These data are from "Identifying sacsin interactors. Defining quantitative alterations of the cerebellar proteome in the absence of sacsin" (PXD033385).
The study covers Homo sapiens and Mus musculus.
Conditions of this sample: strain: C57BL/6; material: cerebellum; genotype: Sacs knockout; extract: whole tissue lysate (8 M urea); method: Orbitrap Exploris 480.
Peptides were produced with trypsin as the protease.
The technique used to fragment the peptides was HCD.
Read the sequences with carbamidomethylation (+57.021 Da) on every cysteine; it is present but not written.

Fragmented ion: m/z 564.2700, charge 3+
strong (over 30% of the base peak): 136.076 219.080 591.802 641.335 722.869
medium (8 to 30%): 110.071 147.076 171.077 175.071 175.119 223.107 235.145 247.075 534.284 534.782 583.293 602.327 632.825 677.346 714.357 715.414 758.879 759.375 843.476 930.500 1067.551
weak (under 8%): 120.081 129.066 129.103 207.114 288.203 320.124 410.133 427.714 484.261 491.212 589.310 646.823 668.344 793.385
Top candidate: DMYVNTIGHREAER
Reliability: very strong
Mods: none | Elemental formula: C70H111N23O24S | Calculated monoisotopic mass: 1689.7893 Da | Explained intensity: 64% | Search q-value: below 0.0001 | Source protein: Enoyl-CoA delta isomerase 1, mitochondrial (Eci1, P42125) | Location: 178-191 | Organism: Mus musculus | Order not fixed by the main ion series: D1-M2, G8-E13
Matched peaks: immonium H at 110.07 | immonium Y at 136.08 | y1 at 175.12 | a2 at 219.08 | b2 at 247.08 | b3 at 410.13 | y7^2+ at 427.71 | y8^2+ at 484.26 | y9^2+ at 534.78 | y10-NH3^2+ at 583.29 | y10^2+ at 591.80 | y11-NH3^2+ at 632.83 | y11^2+ at 641.34 | y12-NH3^2+ at 714.36 | y12^2+ at 722.87